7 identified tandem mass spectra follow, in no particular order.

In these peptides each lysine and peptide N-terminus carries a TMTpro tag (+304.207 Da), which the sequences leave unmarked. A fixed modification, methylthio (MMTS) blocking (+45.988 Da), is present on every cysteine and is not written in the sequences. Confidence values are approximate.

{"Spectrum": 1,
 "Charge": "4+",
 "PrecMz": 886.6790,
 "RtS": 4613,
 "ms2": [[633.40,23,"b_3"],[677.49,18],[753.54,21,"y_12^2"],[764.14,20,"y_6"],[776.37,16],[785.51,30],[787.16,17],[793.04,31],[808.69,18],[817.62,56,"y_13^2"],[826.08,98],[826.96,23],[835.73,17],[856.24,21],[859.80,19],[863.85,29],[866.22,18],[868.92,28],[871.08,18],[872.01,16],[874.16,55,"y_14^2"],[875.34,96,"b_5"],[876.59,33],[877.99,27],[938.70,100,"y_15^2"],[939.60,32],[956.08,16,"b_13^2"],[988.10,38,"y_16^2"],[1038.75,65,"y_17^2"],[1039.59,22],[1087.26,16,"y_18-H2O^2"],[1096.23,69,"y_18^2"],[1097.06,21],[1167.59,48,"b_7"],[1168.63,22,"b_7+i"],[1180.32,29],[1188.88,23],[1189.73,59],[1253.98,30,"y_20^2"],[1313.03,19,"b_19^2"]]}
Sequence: QAELEYEWDTVELQQEEQARPEYEAR - high, 90%
Protein match: Anoctamin-6 (ANO6, Q4KMQ2) | Precursor neutral mass: 3542.687 Da | Stretches of unproven order: Q1-E3, L4-E5, Q15-A19, P21-R26

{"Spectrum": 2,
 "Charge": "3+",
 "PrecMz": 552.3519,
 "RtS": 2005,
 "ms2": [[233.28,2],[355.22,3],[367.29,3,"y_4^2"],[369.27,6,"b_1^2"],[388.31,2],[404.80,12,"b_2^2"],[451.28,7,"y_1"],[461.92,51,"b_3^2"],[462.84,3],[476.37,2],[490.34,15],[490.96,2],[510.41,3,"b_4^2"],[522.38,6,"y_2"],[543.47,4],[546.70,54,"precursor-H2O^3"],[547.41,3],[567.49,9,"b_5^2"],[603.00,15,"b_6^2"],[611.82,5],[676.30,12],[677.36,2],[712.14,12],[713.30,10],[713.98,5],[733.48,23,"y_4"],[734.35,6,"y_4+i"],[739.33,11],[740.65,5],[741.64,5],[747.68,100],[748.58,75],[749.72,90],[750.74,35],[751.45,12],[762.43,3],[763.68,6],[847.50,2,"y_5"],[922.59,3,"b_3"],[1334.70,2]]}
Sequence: KANPNAK - very high, 99%
Protein match: Ankyrin-3 (ANK3, Q12955) | Precursor neutral mass: 1654.034 Da | Stretches of unproven order: none

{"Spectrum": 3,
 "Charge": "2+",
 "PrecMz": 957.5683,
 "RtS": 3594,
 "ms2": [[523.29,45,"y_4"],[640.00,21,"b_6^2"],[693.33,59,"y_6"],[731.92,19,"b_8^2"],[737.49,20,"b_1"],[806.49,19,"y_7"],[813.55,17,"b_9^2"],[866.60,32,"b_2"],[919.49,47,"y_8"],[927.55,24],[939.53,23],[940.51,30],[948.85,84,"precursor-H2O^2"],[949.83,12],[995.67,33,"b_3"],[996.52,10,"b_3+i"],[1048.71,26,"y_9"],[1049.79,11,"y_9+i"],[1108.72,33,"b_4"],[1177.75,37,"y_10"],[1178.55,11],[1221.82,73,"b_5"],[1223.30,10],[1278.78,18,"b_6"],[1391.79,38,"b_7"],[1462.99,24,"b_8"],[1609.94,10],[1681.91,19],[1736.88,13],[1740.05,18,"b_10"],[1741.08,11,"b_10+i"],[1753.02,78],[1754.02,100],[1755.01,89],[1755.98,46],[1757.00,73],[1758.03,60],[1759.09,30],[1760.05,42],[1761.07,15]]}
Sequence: KEELIGIAYNR - very high, 99%
Protein match: Fermitin family homolog 2 (FERMT2, Q96AC1) | Precursor neutral mass: 1913.122 Da | Stretches of unproven order: none

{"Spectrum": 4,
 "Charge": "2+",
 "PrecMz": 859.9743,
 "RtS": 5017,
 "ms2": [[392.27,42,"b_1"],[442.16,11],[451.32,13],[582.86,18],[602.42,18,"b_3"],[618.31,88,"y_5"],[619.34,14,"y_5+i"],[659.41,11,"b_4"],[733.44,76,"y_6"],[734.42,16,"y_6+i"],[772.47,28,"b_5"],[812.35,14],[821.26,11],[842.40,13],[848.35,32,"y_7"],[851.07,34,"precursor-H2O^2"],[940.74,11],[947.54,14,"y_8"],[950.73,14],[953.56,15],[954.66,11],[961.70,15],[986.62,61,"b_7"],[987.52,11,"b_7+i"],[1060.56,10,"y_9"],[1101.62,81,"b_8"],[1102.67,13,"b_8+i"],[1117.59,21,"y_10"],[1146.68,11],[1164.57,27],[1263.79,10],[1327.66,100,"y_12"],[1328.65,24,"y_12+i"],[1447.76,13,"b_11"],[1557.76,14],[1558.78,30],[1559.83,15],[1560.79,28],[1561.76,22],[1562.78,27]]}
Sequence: SPLGLVDDAFQPR - very high, 99%
Protein match: Isoform 2 of Synaptopodin-2 (SYNPO2, Q9UMS6-2) | Precursor neutral mass: 1717.934 Da | Stretches of unproven order: P2-L3, A9-Q11, P12-R13

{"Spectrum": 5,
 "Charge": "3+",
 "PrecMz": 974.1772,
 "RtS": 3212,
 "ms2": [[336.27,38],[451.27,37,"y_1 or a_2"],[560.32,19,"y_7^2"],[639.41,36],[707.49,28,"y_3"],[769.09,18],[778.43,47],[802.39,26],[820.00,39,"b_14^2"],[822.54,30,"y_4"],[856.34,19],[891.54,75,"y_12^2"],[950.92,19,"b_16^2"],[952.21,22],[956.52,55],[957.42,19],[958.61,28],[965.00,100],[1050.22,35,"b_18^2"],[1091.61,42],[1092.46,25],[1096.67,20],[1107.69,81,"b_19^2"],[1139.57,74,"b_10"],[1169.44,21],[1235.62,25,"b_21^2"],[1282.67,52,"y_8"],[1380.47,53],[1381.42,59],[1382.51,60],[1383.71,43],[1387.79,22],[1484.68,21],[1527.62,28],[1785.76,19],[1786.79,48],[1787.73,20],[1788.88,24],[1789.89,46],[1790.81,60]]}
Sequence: SSGSGSSVADERVDYVVVDQQK - high, 90%
Protein match: GRB2-associated-binding protein 1 (GAB1, Q13480) | Precursor neutral mass: 2919.510 Da | Stretches of unproven order: S1-D10, E11-D14

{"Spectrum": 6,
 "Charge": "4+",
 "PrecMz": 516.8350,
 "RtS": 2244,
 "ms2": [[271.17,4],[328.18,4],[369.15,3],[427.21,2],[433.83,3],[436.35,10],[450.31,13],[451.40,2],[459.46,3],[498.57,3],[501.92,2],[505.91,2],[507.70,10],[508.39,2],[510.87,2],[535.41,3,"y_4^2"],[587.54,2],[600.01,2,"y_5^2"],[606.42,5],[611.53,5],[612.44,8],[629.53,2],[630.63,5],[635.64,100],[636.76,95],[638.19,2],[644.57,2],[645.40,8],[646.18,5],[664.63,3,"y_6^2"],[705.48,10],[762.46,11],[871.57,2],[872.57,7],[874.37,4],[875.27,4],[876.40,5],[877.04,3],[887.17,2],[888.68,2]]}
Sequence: KEESVKK - high, 90%
Precursor neutral mass: 2063.311 Da | Stretches of unproven order: S4-K7

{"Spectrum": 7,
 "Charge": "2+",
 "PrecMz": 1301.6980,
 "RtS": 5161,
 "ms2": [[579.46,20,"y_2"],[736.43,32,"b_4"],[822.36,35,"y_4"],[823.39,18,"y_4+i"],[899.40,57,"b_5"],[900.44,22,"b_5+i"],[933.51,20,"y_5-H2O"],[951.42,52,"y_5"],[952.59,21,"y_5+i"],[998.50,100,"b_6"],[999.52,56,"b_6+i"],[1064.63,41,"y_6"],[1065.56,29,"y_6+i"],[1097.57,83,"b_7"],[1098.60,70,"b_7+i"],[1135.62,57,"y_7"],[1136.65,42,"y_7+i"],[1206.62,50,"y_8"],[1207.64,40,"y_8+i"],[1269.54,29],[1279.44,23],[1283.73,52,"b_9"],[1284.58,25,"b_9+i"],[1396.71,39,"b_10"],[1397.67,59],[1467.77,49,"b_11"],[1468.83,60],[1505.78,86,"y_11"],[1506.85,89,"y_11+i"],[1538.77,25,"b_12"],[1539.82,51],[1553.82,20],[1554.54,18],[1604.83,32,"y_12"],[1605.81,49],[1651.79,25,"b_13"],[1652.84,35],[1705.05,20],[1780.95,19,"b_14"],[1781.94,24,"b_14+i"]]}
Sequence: DTSQYVVGELAALENEQK - very high, 99%
Protein match: EH domain-binding protein 1 (EHBP1, Q8NDI1) | Precursor neutral mass: 2601.381 Da | Stretches of unproven order: D1-Q4, G8-E9, N15-E16, Q17-K18

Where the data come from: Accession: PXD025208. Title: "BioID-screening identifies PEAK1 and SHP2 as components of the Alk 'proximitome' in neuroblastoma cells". The sample was prepared from Homo sapiens. The study used BioID proximity labelling to identify proteins near the receptor tyrosine kinase ALK in neuroblastoma cells. Cells expressing inducible ALK-BirA* fusions were stimulated with ALKAL ligands with or without the ALK inhibitor lorlatinib. Biotinylated proteins were pulled down and quantified by TMT multiplexing. Conditions of this sample: strain: neuroblastoma cell line expressing inducible ALK-BirA*; material: cells; extract: streptavidin pull-down of biotinylated proteins. For digestion, trypsin was used. Instrument = Orbitrap Fusion Lumos; fragmentation = CID. Low-resolution MS/MS; allow 0.5 m/z on fragment masses.